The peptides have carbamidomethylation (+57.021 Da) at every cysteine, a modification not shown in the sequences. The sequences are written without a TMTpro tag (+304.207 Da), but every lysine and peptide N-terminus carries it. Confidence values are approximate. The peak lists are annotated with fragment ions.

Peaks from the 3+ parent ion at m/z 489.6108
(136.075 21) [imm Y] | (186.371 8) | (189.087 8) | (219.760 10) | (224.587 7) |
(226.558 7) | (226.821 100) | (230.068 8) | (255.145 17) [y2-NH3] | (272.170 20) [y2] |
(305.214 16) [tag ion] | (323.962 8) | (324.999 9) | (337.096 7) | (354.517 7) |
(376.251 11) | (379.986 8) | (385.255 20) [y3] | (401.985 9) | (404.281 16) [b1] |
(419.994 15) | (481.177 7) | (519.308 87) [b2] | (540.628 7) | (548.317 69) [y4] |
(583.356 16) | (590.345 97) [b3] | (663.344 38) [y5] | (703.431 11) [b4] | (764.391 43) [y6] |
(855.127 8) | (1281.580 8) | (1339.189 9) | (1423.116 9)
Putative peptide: VDAITDYLPR 99%
Modified residues: only the fixed ones
Error: +0.3 ppm
Explained intensity: 61%
Backbone bonds with an ion: 8 of 9

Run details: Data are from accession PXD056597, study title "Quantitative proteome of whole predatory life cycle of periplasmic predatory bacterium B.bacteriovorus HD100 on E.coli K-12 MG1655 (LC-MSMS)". Sample: Bdellovibrio bacteriovorus HD100. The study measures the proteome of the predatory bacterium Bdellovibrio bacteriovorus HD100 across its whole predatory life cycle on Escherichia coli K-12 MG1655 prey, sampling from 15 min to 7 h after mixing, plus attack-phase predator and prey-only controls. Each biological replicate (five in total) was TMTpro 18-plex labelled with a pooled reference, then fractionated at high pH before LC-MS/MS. Experimental condition: strain: HD100 and K-12 MG1655; material: cell pellet; genotype: wild type; medium: Ca/HEPES buffer. Proteins were subjected to digestion with trypsin. The spectra were recorded on Orbitrap Fusion Lumos.